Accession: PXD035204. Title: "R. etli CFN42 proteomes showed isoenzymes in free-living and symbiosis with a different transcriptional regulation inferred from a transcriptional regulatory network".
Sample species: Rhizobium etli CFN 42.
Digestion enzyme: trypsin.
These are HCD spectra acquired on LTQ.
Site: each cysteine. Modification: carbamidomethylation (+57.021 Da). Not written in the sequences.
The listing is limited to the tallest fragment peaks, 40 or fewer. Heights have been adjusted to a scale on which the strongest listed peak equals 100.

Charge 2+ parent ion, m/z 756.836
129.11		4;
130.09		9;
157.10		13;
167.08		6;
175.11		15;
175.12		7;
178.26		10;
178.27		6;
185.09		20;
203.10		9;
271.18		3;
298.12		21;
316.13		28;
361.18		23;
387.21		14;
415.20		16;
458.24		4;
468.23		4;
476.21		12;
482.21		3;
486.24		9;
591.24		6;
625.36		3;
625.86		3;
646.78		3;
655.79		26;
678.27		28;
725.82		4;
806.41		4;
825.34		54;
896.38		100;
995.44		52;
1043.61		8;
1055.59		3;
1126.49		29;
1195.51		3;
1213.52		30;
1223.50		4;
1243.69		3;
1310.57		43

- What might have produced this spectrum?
  TTPSMVAFSDDGER
Chance of being right: 99%
Runners-up: -

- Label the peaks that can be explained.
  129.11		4 [n/a];
130.09		9 [n/a];
157.10		13 [n/a];
167.08		6 [n/a];
175.11		15 [a2];
175.12		7 [y1];
178.26		10 [n/a];
178.27		6 [n/a];
185.09		20 [b2-H2O];
203.10		9 [b2];
271.18		3 [n/a];
298.12		21 [int. PSM-H2O];
316.13		28 [int. PSM];
361.18		23 [y3];
387.21		14 [n/a];
415.20		16 [int. PSMV];
458.24		4 [n/a];
468.23		4 [n/a];
476.21		12 [y4];
482.21		3 [n/a];
486.24		9 [int. PSMVA];
591.24		6 [y5];
625.36		3 [n/a];
625.86		3 [n/a];
646.78		3 [y12-H2O 2+];
655.79		26 [y12 2+];
678.27		28 [y6];
725.82		4 [n/a];
806.41		4 [n/a];
825.34		54 [y7];
896.38		100 [y8];
995.44		52 [y9];
1043.61		8 [n/a];
1055.59		3 [n/a];
1126.49		29 [y10];
1195.51		3 [y11-H2O];
1213.52		30 [y11];
1223.50		4 [n/a];
1243.69		3 [n/a];
1310.57		43 [y12]

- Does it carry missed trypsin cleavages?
  Missed sites: 0.

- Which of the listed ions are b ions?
  b2.